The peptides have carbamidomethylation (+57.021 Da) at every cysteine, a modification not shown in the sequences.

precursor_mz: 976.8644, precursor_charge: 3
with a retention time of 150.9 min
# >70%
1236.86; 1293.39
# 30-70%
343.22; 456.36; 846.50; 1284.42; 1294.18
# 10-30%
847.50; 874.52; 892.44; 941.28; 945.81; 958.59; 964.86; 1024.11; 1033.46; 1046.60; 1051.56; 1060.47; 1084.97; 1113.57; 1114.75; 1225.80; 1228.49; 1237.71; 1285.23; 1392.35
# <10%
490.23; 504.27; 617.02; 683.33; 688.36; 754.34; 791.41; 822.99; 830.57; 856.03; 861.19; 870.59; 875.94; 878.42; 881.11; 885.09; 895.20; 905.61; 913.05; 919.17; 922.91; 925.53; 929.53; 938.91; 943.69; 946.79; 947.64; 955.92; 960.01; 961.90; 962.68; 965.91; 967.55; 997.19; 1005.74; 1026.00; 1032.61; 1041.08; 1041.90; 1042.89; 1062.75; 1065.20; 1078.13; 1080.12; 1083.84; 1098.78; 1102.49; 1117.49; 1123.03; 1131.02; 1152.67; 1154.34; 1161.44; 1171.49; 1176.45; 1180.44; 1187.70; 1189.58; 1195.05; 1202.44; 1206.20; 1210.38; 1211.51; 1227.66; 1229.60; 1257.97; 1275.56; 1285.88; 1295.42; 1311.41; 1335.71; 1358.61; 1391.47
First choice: AVDQSVLLMRPEAELSAATVYNLLPVK via the M+1 peak
Conf.: probable, 85%
Competing matches: AVDQ(+0.98)SVLLMRPEAELSAATVYNLLPVK - outside chance, 5%
Modifications: none
Theoretical neutral mass: 2926.5838 Da
Share of listed intensity explained: 39%
Source protein: Alpha-2-macroglobulin (A2M, Q7SIH1)
Organism: Bos taurus
Observed mass: 2927.571 Da (M+1 peak)
Order not fixed by the main ion series: A1-L8, M9-R10, P11-S16, T19-V20, N22-L23, P25-V26
Ions assigned for the leading candidate: 343.22 is y3; 456.36 is y4; 683.33 is y6; 846.50 is y7; 847.50 is y7 isotope; 870.59 is b16++; 929.53 is a9; 1032.61 is b20-H2O++; 1046.60 is y9; 1051.56 is y19++; 1113.57 is b10; 1114.75 is b10 isotope; 1123.03 is b21++; 1236.86 is b23++; 1284.42 is b24-H2O++; 1293.39 is b24++; 1391.47 is b26++

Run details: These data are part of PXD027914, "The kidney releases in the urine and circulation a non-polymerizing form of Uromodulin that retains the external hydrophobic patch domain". Organism of origin: Homo sapiens. Recorded for this sample: method: Orbitrap Fusion Lumos, trypsin digest, CID. The protease used was trypsin. Fragmented by CID. Fragment tolerance: 0.5 m/z.